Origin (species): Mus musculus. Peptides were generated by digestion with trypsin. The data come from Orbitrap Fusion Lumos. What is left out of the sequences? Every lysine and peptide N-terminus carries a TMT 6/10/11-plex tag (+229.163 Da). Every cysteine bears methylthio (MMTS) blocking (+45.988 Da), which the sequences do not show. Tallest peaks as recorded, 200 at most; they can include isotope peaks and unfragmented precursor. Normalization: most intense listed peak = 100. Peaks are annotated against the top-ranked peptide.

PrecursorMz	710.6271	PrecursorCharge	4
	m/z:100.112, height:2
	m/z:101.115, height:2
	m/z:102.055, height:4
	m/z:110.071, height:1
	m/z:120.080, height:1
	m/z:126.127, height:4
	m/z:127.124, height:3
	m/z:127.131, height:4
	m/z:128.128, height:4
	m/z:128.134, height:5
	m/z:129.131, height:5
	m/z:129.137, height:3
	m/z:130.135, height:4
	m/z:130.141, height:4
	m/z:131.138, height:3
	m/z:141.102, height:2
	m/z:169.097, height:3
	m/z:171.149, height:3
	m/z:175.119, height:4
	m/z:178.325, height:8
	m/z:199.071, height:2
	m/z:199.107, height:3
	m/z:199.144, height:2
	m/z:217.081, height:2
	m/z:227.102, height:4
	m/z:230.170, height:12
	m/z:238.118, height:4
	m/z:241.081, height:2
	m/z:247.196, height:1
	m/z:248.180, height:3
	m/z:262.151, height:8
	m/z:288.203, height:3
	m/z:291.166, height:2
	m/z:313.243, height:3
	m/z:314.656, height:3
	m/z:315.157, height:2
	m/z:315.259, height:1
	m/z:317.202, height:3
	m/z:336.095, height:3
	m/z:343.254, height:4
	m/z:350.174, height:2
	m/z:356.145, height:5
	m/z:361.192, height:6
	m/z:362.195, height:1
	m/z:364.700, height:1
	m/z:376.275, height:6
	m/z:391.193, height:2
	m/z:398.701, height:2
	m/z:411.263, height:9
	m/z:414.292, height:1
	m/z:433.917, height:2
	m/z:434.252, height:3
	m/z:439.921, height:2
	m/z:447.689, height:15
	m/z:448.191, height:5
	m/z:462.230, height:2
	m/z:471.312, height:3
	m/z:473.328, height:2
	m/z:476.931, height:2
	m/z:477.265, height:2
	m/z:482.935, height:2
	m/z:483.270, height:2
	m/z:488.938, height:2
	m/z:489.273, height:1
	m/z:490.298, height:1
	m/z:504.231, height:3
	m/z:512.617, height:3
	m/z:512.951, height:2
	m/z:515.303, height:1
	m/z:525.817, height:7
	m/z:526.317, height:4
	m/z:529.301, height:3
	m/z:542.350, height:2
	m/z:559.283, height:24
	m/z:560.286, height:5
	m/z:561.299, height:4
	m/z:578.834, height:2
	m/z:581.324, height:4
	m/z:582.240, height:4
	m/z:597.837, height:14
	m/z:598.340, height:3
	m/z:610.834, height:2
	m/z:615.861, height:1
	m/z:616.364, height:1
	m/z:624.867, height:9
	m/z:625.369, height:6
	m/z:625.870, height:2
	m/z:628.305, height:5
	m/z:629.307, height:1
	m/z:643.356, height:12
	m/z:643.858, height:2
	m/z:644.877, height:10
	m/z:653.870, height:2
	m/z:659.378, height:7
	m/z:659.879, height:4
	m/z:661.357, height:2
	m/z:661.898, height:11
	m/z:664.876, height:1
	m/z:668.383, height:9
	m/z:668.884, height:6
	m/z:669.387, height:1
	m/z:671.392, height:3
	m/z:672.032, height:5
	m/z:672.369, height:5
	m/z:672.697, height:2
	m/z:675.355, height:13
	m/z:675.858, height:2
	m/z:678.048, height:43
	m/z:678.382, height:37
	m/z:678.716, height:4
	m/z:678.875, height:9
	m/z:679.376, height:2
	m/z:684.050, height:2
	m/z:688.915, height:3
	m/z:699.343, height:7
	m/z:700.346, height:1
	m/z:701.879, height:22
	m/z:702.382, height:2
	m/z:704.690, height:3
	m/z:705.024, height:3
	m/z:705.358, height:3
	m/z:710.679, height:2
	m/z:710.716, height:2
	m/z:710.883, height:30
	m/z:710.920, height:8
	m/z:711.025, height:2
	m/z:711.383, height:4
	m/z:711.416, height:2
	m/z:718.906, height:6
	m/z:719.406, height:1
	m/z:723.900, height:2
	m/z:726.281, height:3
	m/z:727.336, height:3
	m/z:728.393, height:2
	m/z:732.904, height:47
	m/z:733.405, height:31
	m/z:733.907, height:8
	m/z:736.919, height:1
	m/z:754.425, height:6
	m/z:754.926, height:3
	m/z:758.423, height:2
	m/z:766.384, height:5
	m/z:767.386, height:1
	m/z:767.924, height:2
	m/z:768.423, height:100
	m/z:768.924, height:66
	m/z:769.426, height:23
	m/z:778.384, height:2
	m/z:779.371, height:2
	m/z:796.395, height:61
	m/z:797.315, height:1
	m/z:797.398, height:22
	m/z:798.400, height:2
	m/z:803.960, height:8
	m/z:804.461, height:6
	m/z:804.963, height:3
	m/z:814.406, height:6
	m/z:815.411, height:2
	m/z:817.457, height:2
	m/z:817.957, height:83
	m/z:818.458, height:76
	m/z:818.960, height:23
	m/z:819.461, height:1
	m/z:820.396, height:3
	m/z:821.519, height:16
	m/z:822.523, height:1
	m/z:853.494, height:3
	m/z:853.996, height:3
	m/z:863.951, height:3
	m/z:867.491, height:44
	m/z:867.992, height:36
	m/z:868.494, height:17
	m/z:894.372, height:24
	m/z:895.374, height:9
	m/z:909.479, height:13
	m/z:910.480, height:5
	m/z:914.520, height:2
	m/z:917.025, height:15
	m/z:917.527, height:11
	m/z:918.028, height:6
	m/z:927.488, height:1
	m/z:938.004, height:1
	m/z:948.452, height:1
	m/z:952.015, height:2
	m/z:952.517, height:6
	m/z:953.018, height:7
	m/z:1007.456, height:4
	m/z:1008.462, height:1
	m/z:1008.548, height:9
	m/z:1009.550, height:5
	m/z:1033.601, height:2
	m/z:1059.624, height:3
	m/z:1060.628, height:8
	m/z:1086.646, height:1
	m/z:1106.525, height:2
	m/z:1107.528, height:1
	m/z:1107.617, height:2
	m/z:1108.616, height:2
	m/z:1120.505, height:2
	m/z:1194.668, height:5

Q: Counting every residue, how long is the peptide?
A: Residues: 25.

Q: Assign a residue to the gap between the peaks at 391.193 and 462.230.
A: The spacing of 71.037 matches alanine (A), whose residue mass is 71.037.

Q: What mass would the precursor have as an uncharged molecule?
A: Result 2838.479 Da; calc: (m/z − 1.00728) × 4.

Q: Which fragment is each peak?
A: 175.119 y1, 262.151 y2, 391.193 y3, 462.230 y4, 559.283 y5, 726.281 y6, 797.315 y7, 894.372 y8, 447.689 y8(2+), 1007.456 y9, 504.231 y9(2+), 1106.525 y10, 796.395 y15(2+), 343.254 b1, 471.312 b2, 490.298 b7(2+), 525.817 b8(2+), 624.867 b10(2+), 668.383 b11(2+), 732.904 b12(2+), 768.423 b13(2+), 817.957 b14(2+), 867.491 b15(2+), 917.025 b16(2+), 628.305 y6-H3PO4, 314.656 y6-H3PO4(2+), 699.343 y7-H3PO4, 350.174 y7-H3PO4(2+), 398.701 y8-H3PO4(2+), 909.479 y9-H3PO4, 1008.548 y10-H3PO4, 1107.617 y11-H3PO4, 1033.601 b8-NH3, 615.861 b10-H2O(2+), 659.378 b11-H2O(2+), 723.900 b12-H2O(2+), 315.259 a1, 141.102 int PA-CO, 169.097 int PA, 171.149 int VV-CO, 199.071 int SE-H2O, 199.107 int PT, 199.144 int VV, 217.081 int SE, 336.095 int PAS(+79.97), 102.055 immonium E, 230.170 intact tag, 126.127 reporter, 127.124 reporter, 127.131 reporter, 128.128 reporter, 128.134 reporter, 129.131 reporter, 129.137 reporter, 130.135 reporter, 130.141 reporter, 131.138 reporter, 315.157 y6-H3PO4(2+) iso1, 448.191 y8(2+) iso1, 526.317 b8(2+) iso1, 560.286 y5 iso1, 616.364 b10-H2O(2+) iso1, 625.369 b10(2+) iso1, 625.870 b10(2+) iso2, 629.307 y6-H3PO4 iso1, 659.879 b11-H2O(2+) iso1, 668.884 b11(2+) iso1, 669.387 b11(2+) iso2, 700.346 y7-H3PO4 iso1, 733.405 b12(2+) iso1, 733.907 b12(2+) iso2, 768.924 b13(2+) iso1, 769.426 b13(2+) iso2, 818.458 b14(2+) iso1, 818.960 b14(2+) iso2, 819.461 b14(2+) iso3, 867.992 b15(2+) iso1, 868.494 b15(2+) iso2, 895.374 y8 iso1, 910.480 y9-H3PO4 iso1, 917.527 b16(2+) iso1, 918.028 b16(2+) iso2, 1008.462 y9 iso1, 1009.550 y10-H3PO4 iso1, 1107.528 y10 iso1, 1108.616 y11-H3PO4 iso1

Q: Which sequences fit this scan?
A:
* LQPSRPAAPTSEAVVVLPAS(+79.97)PAESR - 0.99